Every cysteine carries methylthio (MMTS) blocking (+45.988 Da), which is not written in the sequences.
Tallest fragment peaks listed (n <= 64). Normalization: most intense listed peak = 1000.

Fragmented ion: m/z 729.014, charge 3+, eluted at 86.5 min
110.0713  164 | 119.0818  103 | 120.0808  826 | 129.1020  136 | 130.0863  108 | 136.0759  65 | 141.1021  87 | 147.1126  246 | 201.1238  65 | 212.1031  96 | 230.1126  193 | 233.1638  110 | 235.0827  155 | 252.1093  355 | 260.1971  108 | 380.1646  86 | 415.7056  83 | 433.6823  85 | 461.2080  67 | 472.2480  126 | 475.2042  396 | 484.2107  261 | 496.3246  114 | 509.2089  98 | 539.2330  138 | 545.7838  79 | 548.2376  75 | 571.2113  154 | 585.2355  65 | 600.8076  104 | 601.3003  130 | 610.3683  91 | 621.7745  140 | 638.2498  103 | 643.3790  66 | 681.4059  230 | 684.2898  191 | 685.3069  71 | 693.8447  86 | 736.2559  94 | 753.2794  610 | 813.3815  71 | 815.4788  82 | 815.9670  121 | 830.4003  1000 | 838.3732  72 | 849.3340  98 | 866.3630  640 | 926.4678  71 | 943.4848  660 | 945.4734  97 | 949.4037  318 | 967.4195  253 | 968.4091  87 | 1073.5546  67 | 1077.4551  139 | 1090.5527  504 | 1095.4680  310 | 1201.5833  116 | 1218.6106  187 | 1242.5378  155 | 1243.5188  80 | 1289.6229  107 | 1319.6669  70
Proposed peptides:
#1 NHQEEDLTQFLCANHVLK, 98%
PTMs: only the fixed ones | Calculated mass: 2184.0092 Da | Backbone bonds with an ion: 15 of 17 | Organism: Rattus norvegicus | Precursor neutral mass: 2184.020 Da
Assignments: y1 (147.1126), y2 (260.1971), y4 (496.3246), y5 (610.3683), y6 (681.4059), y7 (830.4003), y7++ (415.7056), y8 (943.4848), y8++ (472.2480), y9 (1090.5527), y9++ (545.7838), y10 (1218.6106), y11 (1319.6669), b2 (252.1093), b3 (380.1646), b4 (509.2089), b5 (638.2498), b6 (753.2794), b7 (866.3630), b7++ (433.6823), b8 (967.4195), b8++ (484.2107), b9 (1095.4680), b9++ (548.2376), b10 (1242.5378), b10++ (621.7745), y1-H2O (129.1020), y1-NH3 (130.0863), y7-NH3 (813.3815), y8-NH3 (926.4678), y10-NH3 (1201.5833), y10-NH3++ (601.3003), b2-NH3 (235.0827), b6-NH3 (736.2559), b7-NH3 (849.3340), b8-H2O (949.4037), b8-H2O++ (475.2042), b9-H2O (1077.4551), b9-H2O++ (539.2330), a7 (838.3732), int. TQ-H2O (212.1031), int. TQ (230.1126), immonium H (110.0713), immonium F (120.0808)

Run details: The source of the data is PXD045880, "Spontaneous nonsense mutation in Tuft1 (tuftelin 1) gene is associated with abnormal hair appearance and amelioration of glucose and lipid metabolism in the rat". The biological source of the sample is Rattus norvegicus. The sample: strain: BXH6 recombinant inbred; material: liver; genotype: wild type. The peptides result from digestion with trypsin. The measurements used Orbitrap Exploris 480 as the mass spectrometer and HCD for fragmentation.